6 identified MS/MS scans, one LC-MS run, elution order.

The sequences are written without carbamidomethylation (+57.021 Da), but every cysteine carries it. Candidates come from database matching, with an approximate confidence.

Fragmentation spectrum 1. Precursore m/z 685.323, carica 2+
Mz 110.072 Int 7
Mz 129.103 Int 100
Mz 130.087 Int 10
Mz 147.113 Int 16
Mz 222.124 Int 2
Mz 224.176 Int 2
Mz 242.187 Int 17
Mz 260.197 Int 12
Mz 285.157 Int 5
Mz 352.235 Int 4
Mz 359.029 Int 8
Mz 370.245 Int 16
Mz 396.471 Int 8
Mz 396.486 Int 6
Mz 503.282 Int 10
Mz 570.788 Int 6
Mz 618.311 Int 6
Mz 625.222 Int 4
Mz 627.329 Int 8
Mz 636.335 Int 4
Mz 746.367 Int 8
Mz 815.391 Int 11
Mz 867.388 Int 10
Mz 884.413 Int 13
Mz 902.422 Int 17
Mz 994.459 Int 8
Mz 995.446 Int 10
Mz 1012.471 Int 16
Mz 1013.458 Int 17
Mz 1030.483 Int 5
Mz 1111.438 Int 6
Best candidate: IKQSS(ph)QDNELK
Est. probability: 90%
Other contenders: IKQS(ph)SQDNELK (confidence 10%)
Same sequence; the site is what is uncertain.
Calculated monoisotopic mass: 1368.6286 Da | From protein: Peptidyl-prolyl cis-trans isomerase G (PPIG, Q13427)
Fragment assignments, taking the likeliest candidate: 147.113 y1, 260.197 y2, 503.282 y4, 618.311 y5, 746.367 y6, 242.187 b2, 370.245 b3, 129.103 y1-H2O, 130.087 y1-NH3, 815.391 y7-H3PO4, 902.422 y8-H3PO4, 1030.483 y9-H3PO4, 1111.438 y9-NH3, 224.176 b2-H2O, 352.235 b3-H2O, 1012.471 b9-H3PO4, 636.335 p-H3PO4²⁺

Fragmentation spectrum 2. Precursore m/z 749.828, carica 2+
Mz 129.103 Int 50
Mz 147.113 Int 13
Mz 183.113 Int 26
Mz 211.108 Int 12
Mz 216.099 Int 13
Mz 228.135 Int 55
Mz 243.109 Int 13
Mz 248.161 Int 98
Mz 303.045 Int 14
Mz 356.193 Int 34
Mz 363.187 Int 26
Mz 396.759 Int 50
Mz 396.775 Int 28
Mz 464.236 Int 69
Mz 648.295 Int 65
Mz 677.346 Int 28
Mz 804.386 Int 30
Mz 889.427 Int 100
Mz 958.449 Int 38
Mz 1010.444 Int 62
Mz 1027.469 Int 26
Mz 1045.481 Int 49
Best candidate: LNQSS(ph)PDNVTDTK
Est. probability: 98%
Calculated monoisotopic mass: 1497.6348 Da | From protein: Calmodulin-regulated spectrin-associated protein 2 (CAMSAP2, Q08AD1)
Fragment assignments: 147.113 y1, 248.161 y2, 363.187 y3, 464.236 y4, 677.346 y6, 889.427 y8, 228.135 b2, 356.193 b3, 129.103 y1-H2O, 958.449 y9-H3PO4, 1045.481 y10-H3PO4, 211.108 b2-NH3, 216.099 internal-QS, 243.109 internal-NQ

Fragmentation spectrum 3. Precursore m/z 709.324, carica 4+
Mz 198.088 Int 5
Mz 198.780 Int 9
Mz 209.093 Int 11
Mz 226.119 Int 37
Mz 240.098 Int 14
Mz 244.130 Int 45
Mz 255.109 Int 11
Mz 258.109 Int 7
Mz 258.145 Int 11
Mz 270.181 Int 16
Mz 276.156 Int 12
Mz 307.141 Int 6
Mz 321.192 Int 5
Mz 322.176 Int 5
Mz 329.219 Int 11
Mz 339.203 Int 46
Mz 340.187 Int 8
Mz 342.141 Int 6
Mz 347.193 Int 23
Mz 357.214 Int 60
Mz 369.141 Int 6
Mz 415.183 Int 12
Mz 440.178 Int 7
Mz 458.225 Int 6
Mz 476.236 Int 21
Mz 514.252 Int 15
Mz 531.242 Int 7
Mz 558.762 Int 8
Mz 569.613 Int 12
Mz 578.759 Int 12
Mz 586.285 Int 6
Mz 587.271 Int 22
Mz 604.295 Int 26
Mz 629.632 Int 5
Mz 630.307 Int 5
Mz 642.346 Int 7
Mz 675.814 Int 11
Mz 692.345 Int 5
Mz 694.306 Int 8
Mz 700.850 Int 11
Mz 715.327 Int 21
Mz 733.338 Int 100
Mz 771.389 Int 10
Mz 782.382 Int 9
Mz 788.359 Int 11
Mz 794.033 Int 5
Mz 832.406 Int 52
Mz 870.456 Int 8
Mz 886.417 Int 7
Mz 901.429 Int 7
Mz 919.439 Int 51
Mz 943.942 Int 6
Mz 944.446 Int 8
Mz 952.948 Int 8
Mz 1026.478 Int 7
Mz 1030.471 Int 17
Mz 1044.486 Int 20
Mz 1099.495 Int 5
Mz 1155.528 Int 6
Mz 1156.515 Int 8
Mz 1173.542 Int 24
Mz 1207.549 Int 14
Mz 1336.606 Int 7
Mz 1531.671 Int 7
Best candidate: DKLPSTEVKEDSAYGS(ph)QSVEQEAEK
Est. probability: 98%
Calculated monoisotopic mass: 2833.2543 Da | From protein: Isoform 4 of Nuclear factor NF-kappa-B p100 subunit (NFKB2, Q00653-4)
Fragment assignments: 276.156 y2, 347.193 y3, 476.236 y4, 604.295 y5, 733.338 y6, 832.406 y7, 919.439 y8, 244.130 b2, 357.214 b3, 642.346 b6, 771.389 b7, 870.456 b8, 700.850 b13²⁺, 782.382 b14²⁺, 258.145 y2-H2O, 458.225 y4-H2O, 586.285 y5-H2O, 587.271 y5-NH3, 715.327 y6-H2O, 901.429 y8-H2O, 1030.471 y9-NH3, 558.762 y10-H3PO4²⁺, 1173.542 y11-H3PO4, 1336.606 y12-H3PO4, 226.119 b2-H2O, 339.203 b3-H2O, 340.187 b3-NH3, 952.948 b18-H3PO4²⁺, 329.219 a3, 240.098 internal-EQ-H2O, 258.109 internal-EQ, 415.183 internal-PSTE, 514.252 internal-PSTEV

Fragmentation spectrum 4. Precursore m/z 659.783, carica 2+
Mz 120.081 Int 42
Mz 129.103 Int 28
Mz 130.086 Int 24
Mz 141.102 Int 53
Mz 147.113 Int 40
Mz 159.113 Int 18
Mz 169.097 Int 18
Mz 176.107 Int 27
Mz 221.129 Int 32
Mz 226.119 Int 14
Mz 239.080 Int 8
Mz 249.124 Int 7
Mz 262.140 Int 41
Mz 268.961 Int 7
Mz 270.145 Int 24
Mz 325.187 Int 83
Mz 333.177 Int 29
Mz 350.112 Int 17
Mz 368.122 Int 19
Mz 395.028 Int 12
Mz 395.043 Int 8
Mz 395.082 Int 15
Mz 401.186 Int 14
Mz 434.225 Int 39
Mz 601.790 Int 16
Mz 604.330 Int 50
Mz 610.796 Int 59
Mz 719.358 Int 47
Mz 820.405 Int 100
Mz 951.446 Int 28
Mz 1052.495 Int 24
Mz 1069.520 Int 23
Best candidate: S(ph)VTMTDGLTADK
Est. probability: 99%
Calculated monoisotopic mass: 1317.5523 Da | From protein: SH2 domain-containing protein 3C (SH2D3C, Q8N5H7)
Fragment assignments: 147.113 y1, 262.140 y2, 333.177 y3, 434.225 y4, 604.330 y6, 719.358 y7, 820.405 y8, 951.446 y9, 1052.495 y10, 368.122 b3, 129.103 y1-H2O, 130.086 y1-NH3, 169.097 b2-H3PO4, 270.145 b3-H3PO4, 350.112 b3-H2O, 401.186 b4-H3PO4, 239.080 a2, 610.796 p-H3PO4²⁺

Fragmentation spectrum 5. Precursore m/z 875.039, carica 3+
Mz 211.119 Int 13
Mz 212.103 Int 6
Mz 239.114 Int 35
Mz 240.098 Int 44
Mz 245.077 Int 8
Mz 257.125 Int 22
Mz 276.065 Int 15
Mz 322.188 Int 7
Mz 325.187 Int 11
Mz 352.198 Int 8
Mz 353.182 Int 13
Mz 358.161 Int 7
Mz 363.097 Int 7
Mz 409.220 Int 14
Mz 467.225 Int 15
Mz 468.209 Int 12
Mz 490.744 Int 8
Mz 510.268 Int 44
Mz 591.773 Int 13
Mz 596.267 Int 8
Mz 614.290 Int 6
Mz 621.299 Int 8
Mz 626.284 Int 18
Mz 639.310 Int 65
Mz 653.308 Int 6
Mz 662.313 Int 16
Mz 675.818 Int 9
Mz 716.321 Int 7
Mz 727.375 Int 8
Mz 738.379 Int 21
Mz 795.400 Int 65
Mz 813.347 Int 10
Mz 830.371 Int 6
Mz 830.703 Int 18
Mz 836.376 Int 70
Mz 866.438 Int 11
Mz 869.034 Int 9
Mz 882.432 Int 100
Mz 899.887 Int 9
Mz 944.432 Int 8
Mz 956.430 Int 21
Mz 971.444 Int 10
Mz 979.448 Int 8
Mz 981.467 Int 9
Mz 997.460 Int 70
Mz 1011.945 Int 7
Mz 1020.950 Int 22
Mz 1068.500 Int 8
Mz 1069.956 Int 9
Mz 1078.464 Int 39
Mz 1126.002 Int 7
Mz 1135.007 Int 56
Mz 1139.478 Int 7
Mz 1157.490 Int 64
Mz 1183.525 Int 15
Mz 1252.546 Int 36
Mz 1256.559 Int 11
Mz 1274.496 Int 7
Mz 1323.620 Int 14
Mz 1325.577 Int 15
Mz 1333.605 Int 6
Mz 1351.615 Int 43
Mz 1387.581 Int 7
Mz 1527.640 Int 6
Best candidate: QQIDELRDSDS(ph)VCDSGVETSFR
Est. probability: 90%
Other contenders: QQIDELRDS(ph)DSVCDSGVETSFR (confidence 10%)
Same sequence; the site is what is uncertain.
Calculated monoisotopic mass: 2622.0905 Da | From protein: Nuclear factor NF-kappa-B p105 subunit (NFKB1, P19838)
Fragment assignments, taking the likeliest candidate: 322.188 y2, 409.220 y3, 510.268 y4, 639.310 y5, 738.379 y6, 795.400 y7, 882.432 y8, 997.460 y9, 1157.490 y10, 1256.559 y11, 257.125 b2, 621.299 y5-H2O, 979.448 y9-H2O, 1139.478 y10-H2O, 1325.577 y12-H3PO4, 1527.640 y14-H3PO4, 899.887 y16-H3PO4²⁺, 956.430 y17-H3PO4²⁺, 1020.950 y18-H3PO4²⁺, 1078.464 y19-H3PO4²⁺, 1135.007 y20-H3PO4²⁺, 239.114 b2-H2O, 240.098 b2-NH3, 352.198 b3-H2O, 353.182 b3-NH3, 467.225 b4-H2O, 468.209 b4-NH3, 596.267 b5-H2O, 866.438 b7-NH3, 981.467 b8-NH3, 490.744 b8-H2O²⁺, 1068.500 b9-NH3, 1183.525 b10-NH3, 591.773 b10-H2O²⁺, 869.034 p-H2O³⁺, 245.077 internal-DE, 276.065 internal-CD, 358.161 internal-IDE, 363.097 internal-CDS

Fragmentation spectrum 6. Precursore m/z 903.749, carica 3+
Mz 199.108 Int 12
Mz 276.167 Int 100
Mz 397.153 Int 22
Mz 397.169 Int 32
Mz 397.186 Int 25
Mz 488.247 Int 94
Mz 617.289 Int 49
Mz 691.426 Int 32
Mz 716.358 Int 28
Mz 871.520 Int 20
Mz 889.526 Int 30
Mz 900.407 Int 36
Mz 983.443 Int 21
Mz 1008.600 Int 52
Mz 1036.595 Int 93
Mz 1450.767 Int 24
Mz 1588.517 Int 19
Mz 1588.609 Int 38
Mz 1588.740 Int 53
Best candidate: LGPGRPLPTFPTSECTS(ph)DVEPDTR
Est. probability: 85%
Other contenders: other (confidence 15%)
Calculated monoisotopic mass: 2708.2153 Da | From protein: ATP-dependent RNA helicase DDX54 (DDX54, Q8TDD1)
Fragment assignments: 276.167 y2, 488.247 y4, 617.289 y5, 716.358 y6, 691.426 b7, 889.526 b9, 1036.595 b10, 1450.767 b14, 900.407 y8-H3PO4, 871.520 b9-H2O, 1008.600 a10, 199.108 internal-PT

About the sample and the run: Sample organism: Homo sapiens. Sample conditions: strain: U2OS; material: cells; genotype: stable HA-RelA expression; treatment: etoposide; dose: 50 µM; time: 120 min; medium: DMEM with 10% FBS; extract: anti-HA RelA immunoprecipitation, TiO2 phosphopeptide enrichment. The protein sample was treated with trypsin for digestion. Peptides were fragmented with HCD and the spectra were recorded on Q Exactive HF.